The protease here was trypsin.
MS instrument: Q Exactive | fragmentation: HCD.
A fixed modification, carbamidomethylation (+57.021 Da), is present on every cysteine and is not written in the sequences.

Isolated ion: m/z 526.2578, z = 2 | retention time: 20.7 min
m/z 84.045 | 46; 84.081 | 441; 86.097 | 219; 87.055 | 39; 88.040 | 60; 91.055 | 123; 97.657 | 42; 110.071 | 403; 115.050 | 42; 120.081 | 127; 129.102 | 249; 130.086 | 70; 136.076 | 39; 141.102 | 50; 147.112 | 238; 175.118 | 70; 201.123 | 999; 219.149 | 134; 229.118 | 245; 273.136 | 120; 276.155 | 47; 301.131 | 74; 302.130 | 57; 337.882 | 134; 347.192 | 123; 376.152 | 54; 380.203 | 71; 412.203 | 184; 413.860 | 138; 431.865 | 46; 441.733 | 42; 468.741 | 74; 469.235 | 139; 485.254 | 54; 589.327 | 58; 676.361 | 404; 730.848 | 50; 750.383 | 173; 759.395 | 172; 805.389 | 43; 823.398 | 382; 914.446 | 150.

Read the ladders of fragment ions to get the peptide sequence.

The precursor, m/z 526.2578 with charge state 2+, has neutral mass 1050.501 Da.

The y series is read from the C-terminus and starts from water plus a proton (19.018):
y1 147.112: +128.094 = K
y2 276.155: +129.043 = E
y3 347.192: +71.037 = A
y ion 589.327: +242.135 = possibly E + L/I, or K + N
y ion 676.361: +87.034 = S
y ion 823.398: +147.037 = M(+15.99)
Final y -> MH+: 228.11 = possibly D + L/I, or E + V, or M + P

Stepping through the b ions from the N-terminus, beginning from a proton (1.007):
b2 229.118: +228.111 = possibly D + L/I, or E + V, or M + P
b3 376.152: +147.034 = M(+15.99)

Partial sequence: (228.111 Da)M(+15.99)S(242.135 Da)AEK.

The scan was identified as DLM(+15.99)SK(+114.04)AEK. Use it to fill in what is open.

- DL: calculated 228.111, observed 228.111
- K(+114.04): calculated 242.138, observed 242.135
Calculated mass 1050.502 Da; observed 1050.501 Da.

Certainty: 0.99
Fragment annotation: 147.112 y_1; 276.155 y_2; 347.192 y_3; 589.327 y_4; 676.361 y_5; 823.398 y_6; 412.203 y_6 2+; 468.741 y_7 2+; 229.118 b_2; 376.152 b_3; 129.102 y_1-H2O; 130.086 y_1-NH3; 759.395 y_6-CH4SO; 805.389 y_6-H2O; 380.203 y_6-CH4SO 2+; 88.040 a_1; 201.123 a_2; 84.045 immonium E-H2O; 84.081 immonium K-NH3; 86.097 immonium L/I